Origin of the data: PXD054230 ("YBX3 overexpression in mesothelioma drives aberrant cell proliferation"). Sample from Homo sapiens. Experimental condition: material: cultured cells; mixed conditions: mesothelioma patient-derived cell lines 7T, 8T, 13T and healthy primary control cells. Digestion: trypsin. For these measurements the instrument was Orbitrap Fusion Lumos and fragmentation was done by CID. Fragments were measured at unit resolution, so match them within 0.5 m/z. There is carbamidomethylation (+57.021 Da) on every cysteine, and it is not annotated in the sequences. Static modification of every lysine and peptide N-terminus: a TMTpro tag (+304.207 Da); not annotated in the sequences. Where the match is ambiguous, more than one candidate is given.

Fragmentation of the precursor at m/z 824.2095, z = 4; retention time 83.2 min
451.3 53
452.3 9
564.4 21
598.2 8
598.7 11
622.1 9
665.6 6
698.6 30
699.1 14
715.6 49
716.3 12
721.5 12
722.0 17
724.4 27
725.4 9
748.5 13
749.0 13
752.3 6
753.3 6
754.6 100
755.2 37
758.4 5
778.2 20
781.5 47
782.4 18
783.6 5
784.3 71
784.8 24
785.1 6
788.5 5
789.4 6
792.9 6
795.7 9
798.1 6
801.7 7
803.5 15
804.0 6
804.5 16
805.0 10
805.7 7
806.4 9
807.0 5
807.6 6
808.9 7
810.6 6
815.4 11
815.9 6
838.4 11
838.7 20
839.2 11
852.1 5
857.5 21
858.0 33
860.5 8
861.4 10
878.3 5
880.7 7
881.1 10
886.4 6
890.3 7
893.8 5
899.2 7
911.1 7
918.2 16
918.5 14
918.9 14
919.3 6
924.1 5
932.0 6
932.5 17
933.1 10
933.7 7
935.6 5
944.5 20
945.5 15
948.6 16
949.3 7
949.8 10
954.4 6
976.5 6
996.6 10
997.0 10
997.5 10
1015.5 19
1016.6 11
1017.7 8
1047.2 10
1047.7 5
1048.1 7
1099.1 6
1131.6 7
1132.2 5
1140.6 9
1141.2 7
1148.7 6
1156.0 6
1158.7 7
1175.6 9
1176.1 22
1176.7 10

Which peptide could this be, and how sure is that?
DKVLTAEELNAAQTSVAYGCIK - 0.99

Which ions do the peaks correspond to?
451.3 is y(1) | 564.4 is y(2) | 724.4 is y(3) | 781.5 is y(4) | 944.5 is y(5) | 1015.5 is y(6) | 804.5 is b(9)²⁺ | 932.5 is b(12)²⁺ | 997.0 is b(13)²⁺ | 1047.2 is b(14)²⁺ | 1176.1 is b(17)²⁺ | 1148.7 is b(5)-NH3 | 452.3 is y(1)+i | 725.4 is y(3)+i | 782.4 is y(4)+i | 945.5 is y(5)+i | 1016.6 is y(6)+i

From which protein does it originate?
Arginine--tRNA ligase, cytoplasmic (RARS1, P54136), residues 483 to 504.

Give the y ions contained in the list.
y1, y2, y3, y4, y5 and y6.

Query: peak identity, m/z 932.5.
m/z: 932.5 | Ion: b(12)²⁺ | Description: the first 12 residues (DKVLTAEELNAA), charge 2+

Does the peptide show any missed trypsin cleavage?
1, after K2.